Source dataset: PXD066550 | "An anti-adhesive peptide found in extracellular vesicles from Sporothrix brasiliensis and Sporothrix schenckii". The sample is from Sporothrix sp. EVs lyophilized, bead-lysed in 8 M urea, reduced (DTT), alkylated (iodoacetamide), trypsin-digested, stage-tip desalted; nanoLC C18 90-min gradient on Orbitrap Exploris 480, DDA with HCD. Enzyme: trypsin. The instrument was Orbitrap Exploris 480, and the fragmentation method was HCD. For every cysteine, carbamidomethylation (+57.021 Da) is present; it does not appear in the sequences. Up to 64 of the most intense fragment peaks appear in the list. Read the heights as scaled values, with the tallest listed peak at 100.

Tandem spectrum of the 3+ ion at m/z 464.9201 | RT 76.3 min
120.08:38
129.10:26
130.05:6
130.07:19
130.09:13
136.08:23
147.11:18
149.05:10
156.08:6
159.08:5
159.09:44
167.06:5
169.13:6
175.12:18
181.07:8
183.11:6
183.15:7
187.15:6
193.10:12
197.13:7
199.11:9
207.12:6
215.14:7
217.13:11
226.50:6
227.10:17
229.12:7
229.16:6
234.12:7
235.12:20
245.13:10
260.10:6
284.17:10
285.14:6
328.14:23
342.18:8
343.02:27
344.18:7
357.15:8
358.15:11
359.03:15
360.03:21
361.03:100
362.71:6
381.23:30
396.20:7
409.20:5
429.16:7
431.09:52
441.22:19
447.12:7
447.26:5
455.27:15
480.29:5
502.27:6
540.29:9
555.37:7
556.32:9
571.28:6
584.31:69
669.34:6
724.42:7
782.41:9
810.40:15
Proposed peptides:
#1 [Carbamyl]-HFLVEPFVPHK, probability 0.80
#2 anything else, probability 0.20
What each peak is:
m/z 120.08: imm F
m/z 129.10: y1-H2O
m/z 130.09: y1-NH3
m/z 147.11: y1
m/z 181.07: b1
m/z 284.17: y2
m/z 328.14: b2
m/z 362.71: y6^2+
m/z 381.23: y3
m/z 441.22: b3
m/z 480.29: y4
m/z 540.29: b4
m/z 669.34: b5
m/z 724.42: y6